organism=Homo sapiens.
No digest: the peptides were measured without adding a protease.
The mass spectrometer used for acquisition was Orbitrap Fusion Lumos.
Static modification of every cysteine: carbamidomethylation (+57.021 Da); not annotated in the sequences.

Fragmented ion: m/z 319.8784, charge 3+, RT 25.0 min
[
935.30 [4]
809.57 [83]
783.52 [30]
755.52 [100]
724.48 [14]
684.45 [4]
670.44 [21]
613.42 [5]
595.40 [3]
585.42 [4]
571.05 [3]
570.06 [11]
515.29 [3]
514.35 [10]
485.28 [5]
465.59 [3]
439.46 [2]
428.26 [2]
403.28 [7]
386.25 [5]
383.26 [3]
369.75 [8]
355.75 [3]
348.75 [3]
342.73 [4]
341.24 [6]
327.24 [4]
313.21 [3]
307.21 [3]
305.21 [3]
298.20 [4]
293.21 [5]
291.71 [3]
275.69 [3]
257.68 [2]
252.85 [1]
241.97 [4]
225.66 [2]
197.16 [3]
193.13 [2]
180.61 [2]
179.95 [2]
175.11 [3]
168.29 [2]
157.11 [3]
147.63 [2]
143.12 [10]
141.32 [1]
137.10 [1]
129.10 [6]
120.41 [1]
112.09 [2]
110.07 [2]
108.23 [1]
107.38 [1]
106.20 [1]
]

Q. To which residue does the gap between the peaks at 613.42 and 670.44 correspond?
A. Gap of 57.02 observed, consistent with residue mass 57.02 for glycine (G).

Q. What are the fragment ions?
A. y2 +VG = 175.11, b3 +RTK = 386.25, b4 +K = 514.35, b4²⁺ = 257.68, b5 +V = 613.42, b5²⁺ = 307.21, b6 +G = 670.44, b7 +I = 783.52, b5-H2O = 595.40, b5-H2O²⁺ = 298.20, b7-H2O²⁺ = 383.26, a5 = 585.42, a7 = 755.52, imm. R-NH3 = 112.09

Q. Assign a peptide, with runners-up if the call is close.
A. RTKKVGIVG
Assignment confidence: 99%

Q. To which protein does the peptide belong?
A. Large ribosomal subunit protein eL43 (RPL37A, P61513), residues 4 to 12.

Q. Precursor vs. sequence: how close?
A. Expected m/z 319.8783; deviation +0.3 ppm.